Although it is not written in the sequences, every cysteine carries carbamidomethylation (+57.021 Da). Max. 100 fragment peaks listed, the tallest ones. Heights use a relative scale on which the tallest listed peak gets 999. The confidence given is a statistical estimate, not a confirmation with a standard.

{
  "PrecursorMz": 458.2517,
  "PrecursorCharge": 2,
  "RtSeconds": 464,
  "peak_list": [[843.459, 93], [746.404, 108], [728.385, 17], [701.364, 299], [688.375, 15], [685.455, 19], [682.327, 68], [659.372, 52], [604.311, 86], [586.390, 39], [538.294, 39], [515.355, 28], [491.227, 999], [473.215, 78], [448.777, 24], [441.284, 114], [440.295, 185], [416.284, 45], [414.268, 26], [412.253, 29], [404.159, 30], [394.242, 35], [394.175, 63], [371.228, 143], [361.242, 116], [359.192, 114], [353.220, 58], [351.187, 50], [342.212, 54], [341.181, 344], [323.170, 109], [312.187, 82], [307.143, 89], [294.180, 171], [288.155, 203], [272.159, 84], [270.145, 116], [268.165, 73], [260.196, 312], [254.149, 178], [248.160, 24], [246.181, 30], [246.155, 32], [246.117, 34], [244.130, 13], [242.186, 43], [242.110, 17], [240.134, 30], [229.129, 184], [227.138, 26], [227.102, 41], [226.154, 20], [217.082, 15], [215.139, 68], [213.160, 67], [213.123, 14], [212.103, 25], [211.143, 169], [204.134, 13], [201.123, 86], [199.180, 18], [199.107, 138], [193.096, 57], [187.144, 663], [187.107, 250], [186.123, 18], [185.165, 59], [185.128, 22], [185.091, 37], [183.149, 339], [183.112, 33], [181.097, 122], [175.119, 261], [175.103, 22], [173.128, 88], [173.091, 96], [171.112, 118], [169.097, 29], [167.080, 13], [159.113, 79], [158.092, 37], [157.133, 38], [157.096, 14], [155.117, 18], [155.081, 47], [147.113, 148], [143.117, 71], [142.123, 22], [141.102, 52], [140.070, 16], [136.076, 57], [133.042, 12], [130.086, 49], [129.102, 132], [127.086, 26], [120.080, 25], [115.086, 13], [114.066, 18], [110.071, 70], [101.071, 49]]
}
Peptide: TIPLPSCK
ID confidence: 0.99
Modified residues: only the fixed ones
Backbone bonds with an ion: 6 of 7
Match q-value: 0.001
Fragment assignments:
147.113  y1
307.143  y2
394.175  y3
491.227  y4
246.117  y4^2+
604.311  y5
701.364  y6
351.187  y6^2+
215.139  b2
312.187  b3
129.102  y1-H2O
130.086  y1-NH3
473.215  y4-H2O
294.180  b3-H2O
187.144  a2
133.042  C(cam) immonium

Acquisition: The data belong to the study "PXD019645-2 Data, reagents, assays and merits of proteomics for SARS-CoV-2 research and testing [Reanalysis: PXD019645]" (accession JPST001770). Proteins were proteolysed with trypsin. Instrument used: Orbitrap Fusion Lumos.